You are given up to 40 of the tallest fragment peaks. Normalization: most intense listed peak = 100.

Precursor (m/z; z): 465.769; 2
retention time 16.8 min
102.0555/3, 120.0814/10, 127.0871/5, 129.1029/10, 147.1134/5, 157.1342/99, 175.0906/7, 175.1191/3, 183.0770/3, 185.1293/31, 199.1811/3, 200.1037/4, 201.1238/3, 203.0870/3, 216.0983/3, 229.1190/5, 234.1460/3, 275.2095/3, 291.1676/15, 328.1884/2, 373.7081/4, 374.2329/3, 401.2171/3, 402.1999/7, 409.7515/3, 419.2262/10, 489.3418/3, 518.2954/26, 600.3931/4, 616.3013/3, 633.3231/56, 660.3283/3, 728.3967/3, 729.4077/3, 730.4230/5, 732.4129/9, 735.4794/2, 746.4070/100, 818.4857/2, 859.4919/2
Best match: AIIDVQGSK (prob. 0.99)
Modified residues: none | Molecular formula: C40H71N11O14 | Calculated mass: 929.5182 Da | Matched intensity: 82% | Bonds covered: 8 of 8 | Protein match: Efflux transporter periplasmic adaptor subunit (C3Y92_18230, A0A4P6HUB8) | Position in protein: 319-327 | Neutral mass: 929.523 Da | Order not shown by the fragments: none
Peaks accounted for:
147.1134 → y1
234.1460 → y2
291.1676 → y3
419.2262 → y4
518.2954 → y5
633.3231 → y6
746.4070 → y7
373.7081 → y7^2
859.4919 → y8
185.1293 → b2
129.1029 → y1-H2O
401.2171 → y4-H2O
402.1999 → y4-NH3
616.3013 → y6-NH3
728.3967 → y7-H2O
157.1342 → a2
201.1238 → internal ID-CO
229.1190 → internal ID
328.1884 → internal IDV

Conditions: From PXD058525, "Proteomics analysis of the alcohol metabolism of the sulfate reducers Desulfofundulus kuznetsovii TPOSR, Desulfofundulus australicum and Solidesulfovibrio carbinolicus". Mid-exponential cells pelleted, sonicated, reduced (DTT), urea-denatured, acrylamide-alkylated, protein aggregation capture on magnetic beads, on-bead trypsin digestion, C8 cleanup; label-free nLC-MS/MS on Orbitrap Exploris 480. Sample details: material: cells; genotype: wild type; treatment: electron donor: methanol; dose: 20 mM; medium: sulfate basal medium with cobalt and vitamin B12; time: mid-exponential phase. Proteins were proteolysed with trypsin. The peptide ions were fragmented by HCD; the mass spectrometer was Orbitrap Exploris 480.